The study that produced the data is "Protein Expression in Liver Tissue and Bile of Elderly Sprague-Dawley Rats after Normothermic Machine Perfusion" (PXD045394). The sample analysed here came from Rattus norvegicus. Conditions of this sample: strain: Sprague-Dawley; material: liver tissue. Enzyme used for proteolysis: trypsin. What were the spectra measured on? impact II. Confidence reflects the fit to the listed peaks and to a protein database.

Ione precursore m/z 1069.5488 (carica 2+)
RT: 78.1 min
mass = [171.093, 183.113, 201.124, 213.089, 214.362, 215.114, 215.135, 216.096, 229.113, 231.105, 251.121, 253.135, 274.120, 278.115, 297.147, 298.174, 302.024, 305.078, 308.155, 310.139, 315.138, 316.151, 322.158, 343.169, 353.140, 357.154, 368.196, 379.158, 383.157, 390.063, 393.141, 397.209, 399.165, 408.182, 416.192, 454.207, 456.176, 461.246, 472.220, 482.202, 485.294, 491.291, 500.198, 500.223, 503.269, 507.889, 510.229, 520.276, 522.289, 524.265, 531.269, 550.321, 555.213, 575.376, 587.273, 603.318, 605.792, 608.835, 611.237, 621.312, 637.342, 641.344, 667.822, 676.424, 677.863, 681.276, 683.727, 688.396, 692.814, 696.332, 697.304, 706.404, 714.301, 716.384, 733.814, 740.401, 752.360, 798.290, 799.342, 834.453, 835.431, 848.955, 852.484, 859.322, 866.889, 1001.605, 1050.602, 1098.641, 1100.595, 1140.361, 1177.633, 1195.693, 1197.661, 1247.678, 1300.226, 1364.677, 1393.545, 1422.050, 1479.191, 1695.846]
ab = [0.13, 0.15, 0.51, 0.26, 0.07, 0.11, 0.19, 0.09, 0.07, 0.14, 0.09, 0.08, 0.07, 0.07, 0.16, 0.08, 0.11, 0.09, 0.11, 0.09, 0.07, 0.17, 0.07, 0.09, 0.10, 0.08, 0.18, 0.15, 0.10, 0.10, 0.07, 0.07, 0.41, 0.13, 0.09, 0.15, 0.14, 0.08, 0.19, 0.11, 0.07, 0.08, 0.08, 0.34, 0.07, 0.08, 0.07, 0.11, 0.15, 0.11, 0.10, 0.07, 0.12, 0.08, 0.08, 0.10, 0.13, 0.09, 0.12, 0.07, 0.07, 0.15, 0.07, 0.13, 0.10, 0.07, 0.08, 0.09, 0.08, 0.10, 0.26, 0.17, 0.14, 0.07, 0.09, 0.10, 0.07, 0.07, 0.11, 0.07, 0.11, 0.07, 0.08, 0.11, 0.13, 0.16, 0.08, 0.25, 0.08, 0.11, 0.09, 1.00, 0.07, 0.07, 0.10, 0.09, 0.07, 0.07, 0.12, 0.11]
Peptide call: EVSQPDWTPPPEVTLTLTK (confidence 90%)
Explained intensity: 17%; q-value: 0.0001; Source protein: Protein disulfide-isomerase A4 (Pdia4, P38659); Location: 164-182; Species: Rattus norvegicus
Assigned peaks: 201.12 a2+, 316.15 b3+, 575.38 y5+, 676.42 y6+, 1098.64 y10+, 1195.69 y11+